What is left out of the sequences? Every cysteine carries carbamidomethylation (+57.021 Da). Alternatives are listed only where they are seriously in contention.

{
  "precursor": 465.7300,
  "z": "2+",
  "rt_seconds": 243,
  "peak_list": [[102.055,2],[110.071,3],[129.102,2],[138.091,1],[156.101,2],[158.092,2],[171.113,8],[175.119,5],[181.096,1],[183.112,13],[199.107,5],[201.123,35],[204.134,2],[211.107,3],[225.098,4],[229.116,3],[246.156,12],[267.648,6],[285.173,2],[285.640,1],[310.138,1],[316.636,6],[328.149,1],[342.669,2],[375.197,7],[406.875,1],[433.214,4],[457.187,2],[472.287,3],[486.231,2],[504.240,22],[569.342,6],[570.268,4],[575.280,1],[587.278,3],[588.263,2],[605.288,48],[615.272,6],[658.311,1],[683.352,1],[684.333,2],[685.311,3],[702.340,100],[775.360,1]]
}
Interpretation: EVPTEEAR
Assignment confidence: almost certain
Elemental formula: C38H63N11O16
Theoretical neutral mass: 929.4454 Da
Share of listed intensity explained: 78%
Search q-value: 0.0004
Order not fixed by the main ion series: E1-V2
Identified fragments:
102.055	a1
158.092	y1-NH3
171.113	PT-CO internal
175.119	y1
181.096	PT-H2O internal
199.107	PT internal
201.123	a2
211.107	b2-H2O
229.116	b2
246.156	y2
310.138	PTE-H2O internal
328.149	PTE internal
342.669	y6-H2O^2
375.197	y3
486.231	y4-H2O
504.240	y4
587.278	y5-H2O
588.263	y5-NH3
605.288	y5
684.333	y6-H2O
702.340	y6

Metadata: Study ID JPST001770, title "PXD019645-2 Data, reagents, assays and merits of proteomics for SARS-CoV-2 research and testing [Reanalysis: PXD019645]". The study provides deep-scale proteomes of cell lines used in SARS-CoV-2 research (Calu-3, Caco-2, ACE2-transfected A549 and Vero E6) and follows proteome changes in Vero E6 cells on viral infection. It also builds spectral libraries for DIA and PRM assays of SARS-CoV-2 proteins. Digestion of the proteins employed trypsin. The instrument was Orbitrap Fusion Lumos.